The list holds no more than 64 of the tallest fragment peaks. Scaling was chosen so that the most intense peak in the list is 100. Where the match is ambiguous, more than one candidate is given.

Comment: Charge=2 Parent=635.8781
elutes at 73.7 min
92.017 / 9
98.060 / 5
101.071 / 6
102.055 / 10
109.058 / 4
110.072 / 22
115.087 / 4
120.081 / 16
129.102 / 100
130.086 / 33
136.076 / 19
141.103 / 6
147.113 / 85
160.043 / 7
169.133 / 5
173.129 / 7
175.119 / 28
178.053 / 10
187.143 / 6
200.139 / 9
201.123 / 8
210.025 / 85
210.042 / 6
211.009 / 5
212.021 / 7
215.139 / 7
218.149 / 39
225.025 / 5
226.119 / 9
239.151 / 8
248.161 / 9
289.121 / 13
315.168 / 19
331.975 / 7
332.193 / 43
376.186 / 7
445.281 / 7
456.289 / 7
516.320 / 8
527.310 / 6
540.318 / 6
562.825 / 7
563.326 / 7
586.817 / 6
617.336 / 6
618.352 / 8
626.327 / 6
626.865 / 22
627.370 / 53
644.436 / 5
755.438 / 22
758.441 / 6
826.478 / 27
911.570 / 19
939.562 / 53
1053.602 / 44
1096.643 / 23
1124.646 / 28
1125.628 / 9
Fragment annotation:
147.11 → y1 +K
218.15 → y2 +A
332.19 → y3 +N
445.28 → y4 +L
516.32 → y5 +A
758.44 → y7 +LE
755.44 → b6
826.48 → b7 +A
939.56 → b8 +L
1053.60 → b9 +N
527.31 → b9^2+
1124.65 → b10 +A
562.83 → b10^2+
129.10 → y1-H2O
130.09 → y1-NH3
200.14 → y2-H2O
201.12 → y2-NH3
315.17 → y3-NH3
239.15 → b2-NH3
911.57 → a8
1096.64 → a10
626.87 → precursor-H2O^2+
627.37 → precursor-NH3^2+
102.06 → immonium E
563.33 → b10^2+ isotope
Best match: VRKELEALNAK, 0.99
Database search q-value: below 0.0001
Observed mass: 1269.742 Da

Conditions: Organism of origin: Drosophila melanogaster. Recorded for this sample: material: whole larvae lysate; extract: anti-Myc immunoprecipitation. Protease for the digest: trypsin. Spectra were acquired on Q Exactive.